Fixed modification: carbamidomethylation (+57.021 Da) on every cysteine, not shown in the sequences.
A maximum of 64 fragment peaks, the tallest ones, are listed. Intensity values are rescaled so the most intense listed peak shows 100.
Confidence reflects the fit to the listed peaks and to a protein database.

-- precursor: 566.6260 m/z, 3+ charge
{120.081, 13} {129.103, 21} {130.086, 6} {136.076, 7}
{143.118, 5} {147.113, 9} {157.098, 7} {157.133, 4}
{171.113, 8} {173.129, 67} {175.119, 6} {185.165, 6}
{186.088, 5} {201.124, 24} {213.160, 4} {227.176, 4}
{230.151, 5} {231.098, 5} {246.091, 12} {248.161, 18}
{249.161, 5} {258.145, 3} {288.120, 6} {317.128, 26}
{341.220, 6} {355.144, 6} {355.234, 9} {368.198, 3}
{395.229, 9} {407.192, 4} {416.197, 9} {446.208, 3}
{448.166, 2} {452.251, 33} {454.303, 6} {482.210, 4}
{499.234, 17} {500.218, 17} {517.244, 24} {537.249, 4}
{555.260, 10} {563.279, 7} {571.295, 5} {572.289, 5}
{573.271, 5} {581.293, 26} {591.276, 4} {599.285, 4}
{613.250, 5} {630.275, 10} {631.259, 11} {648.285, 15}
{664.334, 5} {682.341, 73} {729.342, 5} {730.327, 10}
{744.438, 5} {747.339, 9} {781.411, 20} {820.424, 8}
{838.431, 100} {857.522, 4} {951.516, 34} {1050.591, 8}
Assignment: SLMNAMVIGVTEGFTK 99%
Molecular formula: C74H124N18O23S2; Calculated monoisotopic mass: 1696.8528 Da; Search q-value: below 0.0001; Protein's organism: Photorhabdus laumondii; Neutral mass: 1696.856 Da; Order taken from the database: S1-L2, M3-N4
Peaks accounted for:
| m/z | ion |
|---|---|
| 147.113 | y(1) |
| 248.161 | y(2) |
| 395.229 | y(3) |
| 452.251 | y(4) |
| 581.293 | y(5) |
| 682.341 | y(6) |
| 781.411 | y(7) |
| 838.431 | y(8) |
| 951.516 | y(9) |
| 1050.591 | y(10) |
| 201.124 | b(2) |
| 446.208 | b(4) |
| 517.244 | b(5) |
| 648.285 | b(6) |
| 129.103 | y(1)-H2O |
| 130.086 | y(1)-NH3 |
| 230.151 | y(2)-H2O |
| 563.279 | y(5)-H2O |
| 664.334 | y(6)-H2O |
| 820.424 | y(8)-H2O |
| 499.234 | b(5)-H2O |
| 500.218 | b(5)-NH3 |
| 630.275 | b(6)-H2O |
| 631.259 | b(6)-NH3 |
| 729.342 | b(7)-H2O |
| 730.327 | b(7)-NH3 |
| 173.129 | a(2) |
| 143.118 | int IG-CO |
| 157.098 | int GV |
| 171.113 | int IG |
| 185.165 | int VI-CO |
| 186.088 | int NA |
| 213.160 | int VI |
| 231.098 | int TE |
| 246.091 | int MN |
| 258.145 | int GVT |
| 288.120 | int TEG |
| 317.128 | int MNA |
| 416.197 | int NAMV |
| 448.166 | int MNAM |
| 120.081 | imm. F |
| 249.161 | y(2) isotope |

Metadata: In terms of species, the sample is from Photorhabdus laumondii. The proteins had been digested by trypsin. Measurements were performed with Q Exactive as the instrument.